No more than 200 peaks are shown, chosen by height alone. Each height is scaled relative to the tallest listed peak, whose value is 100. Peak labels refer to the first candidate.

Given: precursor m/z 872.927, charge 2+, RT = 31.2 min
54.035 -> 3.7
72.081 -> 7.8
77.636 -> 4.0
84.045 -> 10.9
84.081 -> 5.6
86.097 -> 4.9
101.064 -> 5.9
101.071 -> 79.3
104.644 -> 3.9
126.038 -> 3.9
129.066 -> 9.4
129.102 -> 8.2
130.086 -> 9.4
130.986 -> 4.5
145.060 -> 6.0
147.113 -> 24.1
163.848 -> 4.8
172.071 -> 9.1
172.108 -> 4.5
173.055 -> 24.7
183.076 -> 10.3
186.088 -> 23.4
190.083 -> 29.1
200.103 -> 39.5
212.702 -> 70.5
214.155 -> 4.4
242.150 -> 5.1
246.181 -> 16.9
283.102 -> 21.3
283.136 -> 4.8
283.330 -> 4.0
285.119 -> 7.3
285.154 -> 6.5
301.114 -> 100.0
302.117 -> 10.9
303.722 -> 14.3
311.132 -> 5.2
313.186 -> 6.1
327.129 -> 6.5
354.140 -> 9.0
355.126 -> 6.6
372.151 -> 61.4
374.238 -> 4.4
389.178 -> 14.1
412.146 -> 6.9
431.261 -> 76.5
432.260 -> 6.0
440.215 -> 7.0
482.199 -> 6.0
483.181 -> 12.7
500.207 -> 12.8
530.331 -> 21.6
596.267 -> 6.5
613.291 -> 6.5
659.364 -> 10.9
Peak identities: 72.081 is immonium V; 84.045 is immonium E-H2O; 84.081 is immonium K-NH3; 86.097 is immonium L/I; 101.071 is immonium Q; 129.102 is y1-H2O; 130.086 is y1-NH3; 145.060 is a2; 147.113 is y1; 172.071 is int. GN; 172.108 is int. QA-CO; 173.055 is b2; 186.088 is int. GQ; 200.103 is int. QA; 214.155 is int. QL-CO; 242.150 is int. QL; 246.181 is y2; 283.102 is b3-H2O; 285.154 is int. VGQ; 301.114 is b3; 302.117 is b3 iso1; 313.186 is int. AQL; 354.140 is b4-H2O; 355.126 is b4-NH3; 372.151 is b4; 374.238 is y3; 431.261 is y4; 432.260 is y4 iso1; 482.199 is b5-H2O; 483.181 is b5-NH3; 500.207 is b5; 530.331 is y5; 596.267 is b6-NH3; 613.291 is b6; 659.364 is y6
Proposed peptide: DGQAQLSGNSQEVGQVK (0.99)
Elemental formula: C70H117N23O29 | Intensity explained: 75% | Bond coverage: 11 of 16 | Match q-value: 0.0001 | Source protein: Beta sliding clamp (dnaN, A0A3F3HG34) | Location: 294-310 | Residues whose order the peaks leave open: D1-G2, S7-Q11

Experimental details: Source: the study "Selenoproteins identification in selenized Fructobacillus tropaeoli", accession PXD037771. Source species: Fructobacillus tropaeoli. Sample details: strain: CRL 2034; material: cell-free extract; medium: MRSf; time: 24 h growth; extract: size-exclusion chromatography selenium peak fraction, trypsin digest. Proteins were digested with trypsin. Fragment spectra were generated by HCD and measured on Q Exactive HF.